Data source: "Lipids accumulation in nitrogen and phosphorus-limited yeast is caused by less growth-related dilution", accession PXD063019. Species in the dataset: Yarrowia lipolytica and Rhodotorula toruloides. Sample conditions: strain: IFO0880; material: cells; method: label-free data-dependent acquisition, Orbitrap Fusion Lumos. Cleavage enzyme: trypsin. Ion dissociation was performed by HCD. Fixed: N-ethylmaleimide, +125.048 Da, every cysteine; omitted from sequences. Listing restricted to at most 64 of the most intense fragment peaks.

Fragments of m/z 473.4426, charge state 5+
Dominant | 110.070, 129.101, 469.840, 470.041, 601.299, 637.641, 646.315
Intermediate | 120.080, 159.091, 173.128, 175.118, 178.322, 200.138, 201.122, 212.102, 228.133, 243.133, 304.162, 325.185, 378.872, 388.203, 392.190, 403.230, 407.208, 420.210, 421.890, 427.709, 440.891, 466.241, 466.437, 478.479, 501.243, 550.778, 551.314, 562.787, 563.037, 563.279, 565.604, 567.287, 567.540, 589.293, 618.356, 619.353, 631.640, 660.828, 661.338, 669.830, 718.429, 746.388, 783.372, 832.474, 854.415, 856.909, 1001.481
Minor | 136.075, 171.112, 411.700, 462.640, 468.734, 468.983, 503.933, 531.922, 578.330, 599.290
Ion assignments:
110.070 H immonium
120.080 F immonium
159.091 W immonium
171.112 int AV
173.128 int TV-CO
175.118 y1
200.138 int NL-CO
201.122 int TV
212.102 b2
228.133 int NL
304.162 y2
325.185 b3
388.203 b10^3
392.190 y7^2
403.230 y3
421.890 b11^3
427.709 y8^2
469.840 parent-H2O^5
470.041 parent-NH3^5
501.243 y9^2
503.933 b13^3
550.778 y10^2
589.293 y5
601.299 y11^2
637.641 y17^3
646.315 y6
660.828 y12-H2O^2
669.830 y12^2
746.388 b13-H2O^2
783.372 y7
854.415 y8
856.909 y15^2
1001.481 y9
First choice: PNLKPTTSWHTVFAHGDAVER
Confidence: high
Modified residues: none
Molecular formula: C106H159N31O31
Calculated monoisotopic mass: 2362.1818 Da
Precursor mass error: -2.2 ppm
Cleavages seen: 15 of 20
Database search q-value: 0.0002
Protein: BY PROTMAP: gi|472586806|gb|EMS24325.1| single-strand binding protein [Rhodosporidium toruloides NP11] gi|647398218|emb|CDR41908.1| RHTO0S06e07712g1_1 [Rhodosporidium toruloides] (FGENESH: predicted gene_3.489, A0A0K3CC30)
Position in protein: 68-88
Peptide ends: one end was not made by the enzyme
Residues the ladder does not order: P1-N2, P5-T6, T7-W9, D17-A18